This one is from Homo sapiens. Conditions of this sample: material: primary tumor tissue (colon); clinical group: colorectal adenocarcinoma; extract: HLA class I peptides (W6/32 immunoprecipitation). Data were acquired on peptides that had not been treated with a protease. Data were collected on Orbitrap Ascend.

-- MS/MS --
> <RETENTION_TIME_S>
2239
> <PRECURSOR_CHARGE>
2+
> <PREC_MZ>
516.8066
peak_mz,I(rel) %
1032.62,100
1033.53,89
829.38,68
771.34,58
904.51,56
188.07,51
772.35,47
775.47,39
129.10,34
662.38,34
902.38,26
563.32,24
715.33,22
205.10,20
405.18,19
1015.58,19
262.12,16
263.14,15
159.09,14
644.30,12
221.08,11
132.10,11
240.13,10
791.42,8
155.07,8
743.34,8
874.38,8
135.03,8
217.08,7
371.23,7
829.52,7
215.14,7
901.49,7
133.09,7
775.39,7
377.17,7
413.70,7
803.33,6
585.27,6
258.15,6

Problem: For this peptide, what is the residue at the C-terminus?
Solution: Leucine or isoleucine [L/I].

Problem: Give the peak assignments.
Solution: y1 at 132.10, b2-18 at 240.13, b2 at 258.15, b3 at 371.23, y5 at 563.32, y6 at 662.38, y7 at 775.47, y8 at 904.51

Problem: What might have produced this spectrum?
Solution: KEIVSSTRL
Match confidence: 0.99

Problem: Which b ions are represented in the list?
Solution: b2 and b3.

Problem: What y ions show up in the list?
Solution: y1, y5, y6, y7 and y8.

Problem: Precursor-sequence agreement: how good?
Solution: Theoretical m/z = 516.8060, thus error = +1.1 ppm.

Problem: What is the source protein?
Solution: Early endosome antigen 1 (EEA1, Q15075), residues 778 to 786.